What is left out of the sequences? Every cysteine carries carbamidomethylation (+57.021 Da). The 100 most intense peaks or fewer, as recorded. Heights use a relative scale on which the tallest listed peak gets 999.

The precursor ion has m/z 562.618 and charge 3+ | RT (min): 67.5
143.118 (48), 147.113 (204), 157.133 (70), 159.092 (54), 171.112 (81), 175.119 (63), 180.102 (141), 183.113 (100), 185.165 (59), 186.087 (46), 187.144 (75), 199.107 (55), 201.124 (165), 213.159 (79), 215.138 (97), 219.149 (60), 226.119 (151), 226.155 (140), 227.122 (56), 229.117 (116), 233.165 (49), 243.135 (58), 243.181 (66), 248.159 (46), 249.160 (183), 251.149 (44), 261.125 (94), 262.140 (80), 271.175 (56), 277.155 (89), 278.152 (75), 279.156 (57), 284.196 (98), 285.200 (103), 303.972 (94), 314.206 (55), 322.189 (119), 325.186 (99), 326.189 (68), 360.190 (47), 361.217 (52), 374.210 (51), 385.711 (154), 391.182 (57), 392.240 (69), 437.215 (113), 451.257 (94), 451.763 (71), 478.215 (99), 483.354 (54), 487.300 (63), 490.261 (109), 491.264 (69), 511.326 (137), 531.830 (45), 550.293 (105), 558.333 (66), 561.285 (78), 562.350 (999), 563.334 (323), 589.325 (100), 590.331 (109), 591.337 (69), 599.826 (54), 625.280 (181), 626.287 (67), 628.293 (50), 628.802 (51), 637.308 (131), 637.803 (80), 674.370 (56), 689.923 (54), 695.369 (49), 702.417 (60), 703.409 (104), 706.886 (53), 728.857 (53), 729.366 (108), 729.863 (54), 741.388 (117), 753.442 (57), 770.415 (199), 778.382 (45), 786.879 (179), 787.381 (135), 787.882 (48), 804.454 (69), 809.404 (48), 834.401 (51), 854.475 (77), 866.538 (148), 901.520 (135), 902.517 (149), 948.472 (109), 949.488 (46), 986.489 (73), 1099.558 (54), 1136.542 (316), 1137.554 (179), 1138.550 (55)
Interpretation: LDAIHPTEAIFSEDK [0.99]
Calculated monoisotopic mass: 1684.8308 Da
Explained intensity: 28%
Backbone bonds with an ion: 11 of 14
Source protein: HMG box transcription factor BBX (BBX, F1MYS0)
Location: 778-792
Protein's organism: Bos taurus
Measured neutral mass: 1684.832 Da
Termini: one end was not made by the enzyme
Fragment ions:
147.113,y(1)
201.124,a(2)
229.117,b(2)
262.140,y(2)
322.189,int AIH
391.182,y(3)
437.215,int DAIH
478.215,y(4)
550.293,b(5)
625.280,y(5)
626.287,y(5) iso1
628.293,y(11)-H2O++
628.802,y(11)-NH3++
637.308,y(11)++
729.366,y(13)++
729.863,y(13)++ iso1
778.382,y(14)-NH3++
786.879,y(14)++
787.381,y(14)++ iso1
787.882,y(14)++ iso2
809.404,y(7)
948.472,b(9)
1136.542,y(10)
1137.554,y(10) iso1
1138.550,y(10) iso2

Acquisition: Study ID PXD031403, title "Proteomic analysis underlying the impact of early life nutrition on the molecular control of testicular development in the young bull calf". Species of origin: Bos taurus. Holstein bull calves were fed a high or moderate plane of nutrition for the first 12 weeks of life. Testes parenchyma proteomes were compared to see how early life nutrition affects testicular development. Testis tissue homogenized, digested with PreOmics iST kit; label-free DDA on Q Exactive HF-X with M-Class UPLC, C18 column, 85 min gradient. The digestion used trypsin. The fragments were produced by HCD.